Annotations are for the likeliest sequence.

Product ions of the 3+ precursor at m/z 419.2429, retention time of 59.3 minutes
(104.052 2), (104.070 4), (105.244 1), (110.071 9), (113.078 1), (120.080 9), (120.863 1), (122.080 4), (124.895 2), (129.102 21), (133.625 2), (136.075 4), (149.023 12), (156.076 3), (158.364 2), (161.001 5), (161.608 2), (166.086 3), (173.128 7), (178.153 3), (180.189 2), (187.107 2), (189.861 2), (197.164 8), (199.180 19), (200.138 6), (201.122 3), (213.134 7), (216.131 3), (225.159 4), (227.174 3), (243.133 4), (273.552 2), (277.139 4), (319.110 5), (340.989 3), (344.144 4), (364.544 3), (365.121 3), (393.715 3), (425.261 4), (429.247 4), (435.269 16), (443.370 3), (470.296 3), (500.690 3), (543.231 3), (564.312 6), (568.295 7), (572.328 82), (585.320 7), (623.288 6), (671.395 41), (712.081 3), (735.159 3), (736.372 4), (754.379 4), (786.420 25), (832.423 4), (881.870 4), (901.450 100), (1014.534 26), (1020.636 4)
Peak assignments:
- y1+, 166.086
- y3+, 435.269
- y4+, 572.328
- y5+, 671.395
- y6+, 786.420
- y6++, 393.715
- y7+, 901.450
- y8+, 1014.534
- y9++, 564.312
- b4+, 470.296
- b5+, 585.320
- b2-NH3+, 225.159
- b5-NH3+, 568.295
- LI-CO internal, 199.180
- LI internal, 227.174
- IDD internal, 344.144
- immonium H, 110.071
- immonium F, 120.080
Sequence: KLIDDVHRLF
Match probability: 0.99
Lower-ranked matches: none
Monoisotopic mass: 1254.7085 Da
Mass error: -1.3 ppm
Cleavages seen: 8 of 9
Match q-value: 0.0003
Protein: Signal recognition particle receptor subunit alpha (SRPRA, P08240)
Observed mass: 1254.707 Da
Residues the ladder does not order: R8-L9

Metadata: Sample details: organism: Homo sapiens infected with Mycobacterium bovis BCG; strain: THP-1; material: macrophage-like cells (PMA-differentiated); treatment: infection with BCG-GFP; extract: HLA class I-bound peptides (W6/32 immunoprecipitation); fraction: pooled odd HPLC fractions. Note that the peptides were measured with no protease digestion. Run on Orbitrap Fusion Lumos.